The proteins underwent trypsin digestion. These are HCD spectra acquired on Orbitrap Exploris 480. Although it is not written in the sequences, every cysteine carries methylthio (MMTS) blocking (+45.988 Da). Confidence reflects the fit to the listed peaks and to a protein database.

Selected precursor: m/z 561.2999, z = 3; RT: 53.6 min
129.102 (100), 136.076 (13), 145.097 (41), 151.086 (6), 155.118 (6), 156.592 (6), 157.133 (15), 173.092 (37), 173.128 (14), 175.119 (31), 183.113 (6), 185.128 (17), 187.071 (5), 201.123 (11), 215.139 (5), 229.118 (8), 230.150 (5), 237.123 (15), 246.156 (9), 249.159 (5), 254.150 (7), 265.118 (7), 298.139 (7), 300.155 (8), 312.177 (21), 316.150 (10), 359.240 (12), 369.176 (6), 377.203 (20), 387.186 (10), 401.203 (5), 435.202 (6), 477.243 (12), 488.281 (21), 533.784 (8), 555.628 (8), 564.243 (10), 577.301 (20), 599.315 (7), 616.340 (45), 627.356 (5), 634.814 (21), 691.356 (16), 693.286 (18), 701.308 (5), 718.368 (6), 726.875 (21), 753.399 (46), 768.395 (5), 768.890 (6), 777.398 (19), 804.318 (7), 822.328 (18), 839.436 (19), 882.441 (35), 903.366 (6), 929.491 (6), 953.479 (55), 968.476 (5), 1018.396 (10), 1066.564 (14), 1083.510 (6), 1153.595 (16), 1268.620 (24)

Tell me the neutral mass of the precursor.
It comes to 1680.878 Da, via (m/z − 1.00728) × 3.

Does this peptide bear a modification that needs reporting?
No modifications to list.

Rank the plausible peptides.
KTALDSLAEHQEIAR (99%)

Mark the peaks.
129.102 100 unassigned
136.076 13 unassigned
145.097 41 internal-TA-CO
151.086 6 unassigned
155.118 6 unassigned
156.592 6 unassigned
157.133 15 internal-AL-CO
173.092 37 internal-TA
173.128 14 internal-SL-CO
175.119 31 y1
183.113 6 internal-SL-H2O
185.128 17 internal-AL
187.071 5 unassigned
201.123 11 internal-SL
215.139 5 unassigned
229.118 8 internal-LD
230.150 5 b2
237.123 15 unassigned
246.156 9 y2
249.159 5 unassigned
254.150 7 unassigned
265.118 7 unassigned
298.139 7 internal-LDS-H2O
300.155 8 b6-NH3²⁺
312.177 21 unassigned
316.150 10 internal-LDS
359.240 12 y3
369.176 6 unassigned
377.203 20 y6²⁺
387.186 10 internal-ALDS
401.203 5 internal-TALD
435.202 6 unassigned
477.243 12 y8²⁺
488.281 21 y4
533.784 8 b10²⁺
555.628 8 precursor-NH3³⁺
564.243 10 unassigned
577.301 20 y10²⁺
599.315 7 unassigned
616.340 45 unassigned
627.356 5 unassigned
634.814 21 y11²⁺
691.356 16 y12²⁺
693.286 18 unassigned
701.308 5 unassigned
718.368 6 y13-NH3²⁺
726.875 21 y13²⁺
753.399 46 y6
768.395 5 y14-H2O²⁺
768.890 6 y14-NH3²⁺
777.398 19 y14²⁺
804.318 7 unassigned
822.328 18 unassigned
839.436 19 unassigned
882.441 35 y7
903.366 6 unassigned
929.491 6 b9
953.479 55 y8
968.476 5 unassigned
1018.396 10 unassigned
1066.564 14 unassigned
1083.510 6 unassigned
1153.595 16 y10
1268.620 24 y11

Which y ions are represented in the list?
y1, y2, y3, y4, y6, y7, y8, y10, y11, y12, y13 and y14.

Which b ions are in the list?
b2, b9 and b10.

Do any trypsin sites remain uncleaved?
Cleavage did not occur after K1; the total is 1.